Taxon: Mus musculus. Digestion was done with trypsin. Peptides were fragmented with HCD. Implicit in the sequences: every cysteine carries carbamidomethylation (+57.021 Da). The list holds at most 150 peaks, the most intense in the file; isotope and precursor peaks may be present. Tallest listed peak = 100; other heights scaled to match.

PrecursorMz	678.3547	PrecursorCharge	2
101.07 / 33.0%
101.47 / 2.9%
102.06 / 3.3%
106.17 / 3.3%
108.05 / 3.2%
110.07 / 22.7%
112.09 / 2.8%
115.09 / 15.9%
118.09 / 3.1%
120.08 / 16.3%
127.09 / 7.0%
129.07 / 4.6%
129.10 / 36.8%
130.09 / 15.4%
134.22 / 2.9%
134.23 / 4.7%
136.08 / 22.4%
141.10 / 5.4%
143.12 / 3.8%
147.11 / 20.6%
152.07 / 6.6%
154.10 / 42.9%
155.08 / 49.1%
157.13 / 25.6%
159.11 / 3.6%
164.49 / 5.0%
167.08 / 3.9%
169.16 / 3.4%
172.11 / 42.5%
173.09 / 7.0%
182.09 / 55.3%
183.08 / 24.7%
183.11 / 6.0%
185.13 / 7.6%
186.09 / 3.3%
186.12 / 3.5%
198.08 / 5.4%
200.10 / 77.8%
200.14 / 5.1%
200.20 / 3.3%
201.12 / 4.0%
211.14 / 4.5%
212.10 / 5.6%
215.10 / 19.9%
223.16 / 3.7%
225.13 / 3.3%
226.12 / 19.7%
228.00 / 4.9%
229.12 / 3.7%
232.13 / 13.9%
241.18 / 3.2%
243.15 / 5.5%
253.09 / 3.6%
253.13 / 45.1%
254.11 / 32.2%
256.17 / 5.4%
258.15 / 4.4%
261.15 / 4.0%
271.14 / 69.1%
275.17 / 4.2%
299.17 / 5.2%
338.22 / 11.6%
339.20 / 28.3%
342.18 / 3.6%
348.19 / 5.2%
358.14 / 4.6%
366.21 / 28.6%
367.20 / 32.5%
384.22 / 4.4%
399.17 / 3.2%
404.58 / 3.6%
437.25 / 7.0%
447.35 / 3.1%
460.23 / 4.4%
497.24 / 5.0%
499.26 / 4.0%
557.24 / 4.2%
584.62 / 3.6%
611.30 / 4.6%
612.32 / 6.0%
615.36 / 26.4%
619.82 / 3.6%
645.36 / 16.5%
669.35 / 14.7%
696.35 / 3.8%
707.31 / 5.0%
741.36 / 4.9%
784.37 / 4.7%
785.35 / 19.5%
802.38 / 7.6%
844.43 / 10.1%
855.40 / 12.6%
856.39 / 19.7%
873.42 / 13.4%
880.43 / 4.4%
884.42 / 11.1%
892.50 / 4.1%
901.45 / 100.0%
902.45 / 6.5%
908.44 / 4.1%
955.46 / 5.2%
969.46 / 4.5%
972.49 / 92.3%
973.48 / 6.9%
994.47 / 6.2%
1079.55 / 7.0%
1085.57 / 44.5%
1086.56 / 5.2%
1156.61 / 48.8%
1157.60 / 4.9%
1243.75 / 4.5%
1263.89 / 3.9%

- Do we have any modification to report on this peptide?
  No modification to report.

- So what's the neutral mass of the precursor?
  1354.695 Da, from (m/z − 1.00728) × 2.

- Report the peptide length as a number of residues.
  Residues: 13.

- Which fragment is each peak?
  y1 at 118.09; y2 at 232.13; y5 at 615.36; y7 at 844.43; y8 at 901.45; y9 at 972.49; y10 at 1085.57; y11 at 1156.61; b2 at 200.10; b3 at 271.14; b4 at 384.22; b12^2+ at 619.82; y2-17 at 215.10; y8-17 at 884.42; y9-17 at 955.46; b2-18 at 182.09; b2-17 at 183.08; b3-18 at 253.13; b3-17 at 254.11; b4-18 at 366.21; b4-17 at 367.20; b5-18 at 437.25; b9-17 at 880.43; b10-17 at 994.47; b10-18^2+ at 497.24; b12-17^2+ at 611.30; a1 at 101.07; a2 at 172.11; a3 at 243.15; precursor-18^2+ at 669.35; AG internal at 129.07; AL-28 internal at 157.13; AL internal at 185.13; AAL internal at 256.17; NIN internal at 342.18; AGND internal at 358.14; DRNI internal at 499.26; R-17 immonium at 112.09; y8 isotope at 902.45; y11 isotope at 1157.60

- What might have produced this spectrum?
  QAALAGNDRNINV, 99%

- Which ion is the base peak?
  m/z 901.45 is y8: the last 8 residues (GNDRNINV), charge 1+.